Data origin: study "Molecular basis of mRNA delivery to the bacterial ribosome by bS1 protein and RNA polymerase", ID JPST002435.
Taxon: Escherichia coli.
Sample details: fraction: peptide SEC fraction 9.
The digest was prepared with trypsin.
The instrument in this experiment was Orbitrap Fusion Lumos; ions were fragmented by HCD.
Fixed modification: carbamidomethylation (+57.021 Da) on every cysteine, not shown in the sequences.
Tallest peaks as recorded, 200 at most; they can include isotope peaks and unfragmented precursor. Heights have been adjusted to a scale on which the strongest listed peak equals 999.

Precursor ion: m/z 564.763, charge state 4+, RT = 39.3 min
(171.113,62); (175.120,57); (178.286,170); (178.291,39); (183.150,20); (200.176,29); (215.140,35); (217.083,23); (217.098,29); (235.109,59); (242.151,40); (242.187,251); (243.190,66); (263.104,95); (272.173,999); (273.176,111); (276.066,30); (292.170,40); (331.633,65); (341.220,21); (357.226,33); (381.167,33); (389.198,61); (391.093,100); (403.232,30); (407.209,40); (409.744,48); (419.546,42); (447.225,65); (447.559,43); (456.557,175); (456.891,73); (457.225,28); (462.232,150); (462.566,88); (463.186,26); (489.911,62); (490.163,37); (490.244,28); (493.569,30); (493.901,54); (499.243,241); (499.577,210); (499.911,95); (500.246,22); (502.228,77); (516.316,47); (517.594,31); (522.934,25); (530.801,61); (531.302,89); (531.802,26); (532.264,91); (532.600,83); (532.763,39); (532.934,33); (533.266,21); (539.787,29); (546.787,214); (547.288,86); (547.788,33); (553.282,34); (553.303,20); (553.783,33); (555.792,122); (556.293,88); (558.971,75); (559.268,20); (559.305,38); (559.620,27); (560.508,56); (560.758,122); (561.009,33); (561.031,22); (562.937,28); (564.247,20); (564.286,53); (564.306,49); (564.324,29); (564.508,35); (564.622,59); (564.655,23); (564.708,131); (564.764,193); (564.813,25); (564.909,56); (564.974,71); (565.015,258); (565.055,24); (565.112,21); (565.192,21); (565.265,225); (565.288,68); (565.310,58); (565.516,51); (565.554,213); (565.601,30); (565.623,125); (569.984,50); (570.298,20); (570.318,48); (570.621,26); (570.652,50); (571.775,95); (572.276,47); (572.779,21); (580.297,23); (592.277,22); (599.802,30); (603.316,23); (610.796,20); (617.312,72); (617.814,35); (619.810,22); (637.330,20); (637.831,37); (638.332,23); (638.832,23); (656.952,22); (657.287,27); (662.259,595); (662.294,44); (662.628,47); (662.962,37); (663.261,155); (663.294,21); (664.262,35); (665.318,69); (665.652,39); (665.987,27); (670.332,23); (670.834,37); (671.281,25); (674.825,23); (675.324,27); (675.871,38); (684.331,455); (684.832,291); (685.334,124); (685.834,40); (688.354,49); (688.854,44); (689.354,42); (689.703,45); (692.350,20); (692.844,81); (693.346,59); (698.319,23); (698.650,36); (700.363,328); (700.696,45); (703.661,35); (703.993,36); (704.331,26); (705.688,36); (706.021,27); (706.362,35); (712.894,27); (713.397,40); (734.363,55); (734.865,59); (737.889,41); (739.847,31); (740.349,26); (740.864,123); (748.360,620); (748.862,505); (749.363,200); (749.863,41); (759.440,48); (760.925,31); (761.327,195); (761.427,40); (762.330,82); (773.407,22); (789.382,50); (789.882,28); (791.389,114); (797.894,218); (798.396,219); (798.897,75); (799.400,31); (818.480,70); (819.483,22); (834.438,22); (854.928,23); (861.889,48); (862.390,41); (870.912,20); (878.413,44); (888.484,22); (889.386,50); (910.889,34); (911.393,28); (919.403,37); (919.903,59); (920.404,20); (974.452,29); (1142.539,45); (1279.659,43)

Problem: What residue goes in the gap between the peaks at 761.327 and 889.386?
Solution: The two peaks differ by 128.059; this matches glutamine (Q), residue mass 128.059.

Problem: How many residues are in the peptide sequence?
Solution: Residues: 19.

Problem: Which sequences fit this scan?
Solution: FDAEAHFRPAPQQVCDDPR
How sure: 0.99
Close rivals: nothing close

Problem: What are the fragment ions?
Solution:
ion	m/z
y1	175.120
a2	235.109
b2	263.104
y2	272.173
y2 M+1	273.176
int. CD	276.066
y5(2+)	331.633
y6(2+)	381.167
int. CDD	391.093
b12(3+)	456.557
b12(3+) M+1	456.891
b12(3+) M+2	457.225
b4	463.186
int. VCDD	490.163
b13(3+)	499.243
b13(3+) M+1	499.577
b13(3+) M+2	499.911
b13(3+) M+3	500.246
y4	502.228
b14(3+)	532.264
b14(3+) M+1	532.600
b14(3+) M+2	532.934
b14(3+) M+3	533.266
prec-NH3(4+)	560.508
prec-NH3(4+) M+1	560.758
prec-NH3(4+) M+2	561.009
prec(4+)	564.764
b10(2+)	571.775
b10(2+) M+1	572.276
b10(2+) M+2	572.779
y5	662.259
b17(3+)	662.294
b17(3+) M+1	662.628
b17(3+) M+2	662.962
b17(3+) M+3	663.294
y17(3+)	665.318
y17(3+) M+1	665.652
y17(3+) M+2	665.987
b6	671.281
b12-H2O(2+)	675.324
b12(2+)	684.331
b12(2+) M+1	684.832
b12(2+) M+2	685.334
b12(2+) M+3	685.834
y18(3+)	703.661
y18(3+) M+1	703.993
y18(3+) M+2	704.331
b13-NH3(2+)	739.847
b13-NH3(2+) M+1	740.349
b13(2+)	748.360
b13(2+) M+1	748.862
b13(2+) M+2	749.363
b13(2+) M+3	749.863
y6	761.327
y6 M+1	762.330
b14-NH3(2+)	789.382
b14-NH3(2+) M+1	789.882
b14(2+)	797.894
b14(2+) M+1	798.396
b14(2+) M+2	798.897
b14(2+) M+3	799.400
y7	889.386
b8	974.452
b10	1142.539